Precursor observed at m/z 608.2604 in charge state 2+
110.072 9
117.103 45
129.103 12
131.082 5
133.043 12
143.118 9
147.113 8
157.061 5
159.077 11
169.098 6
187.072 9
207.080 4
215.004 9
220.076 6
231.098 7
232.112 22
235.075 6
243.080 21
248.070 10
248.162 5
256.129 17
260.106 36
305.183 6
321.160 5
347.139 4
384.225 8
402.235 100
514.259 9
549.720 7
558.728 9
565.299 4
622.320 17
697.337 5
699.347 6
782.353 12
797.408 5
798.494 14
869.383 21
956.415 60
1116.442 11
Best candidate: VC(cam)SSC(cam)GYPGTK (secure)
Modified residues: carbamidomethylation on C2 and carbamidomethylation on C5
Formula: C49H78N14O18S2
Theoretical neutral mass: 1214.5060 Da
Precursor mass error: +0.2 ppm
Bond coverage: 10 of 10
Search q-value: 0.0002
Measured neutral mass: 1214.506 Da
Peak assignments:
402.235 → y4
956.415 → y9
260.106 → b2
232.112 → a2
869.383 → y8
256.129 → int. PGT
622.320 → y6
782.353 → y7
129.103 → y1-H2O
133.043 → immonium C(cam)
159.077 → int. GT
1116.442 → y10
248.070 → int. C(cam)S
558.728 → y10^2+
147.113 → y1
384.225 → y4-H2O
549.720 → y10-H2O^2+
305.183 → y3
220.076 → int. C(cam)S-CO
131.082 → int. GT-CO
248.162 → y2
347.139 → b3
565.299 → y5

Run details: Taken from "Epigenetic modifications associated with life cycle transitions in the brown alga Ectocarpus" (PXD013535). The origin of the sample is Ectocarpus siliculosus. Sample conditions: strain: Ec32; material: histones from isolated nuclei; extract: acid-extracted histones, SDS-PAGE gel band, protease digest. Proteins were cut into peptides with trypsin. MS/MS on Q Exactive HF-X, fragmentation by HCD.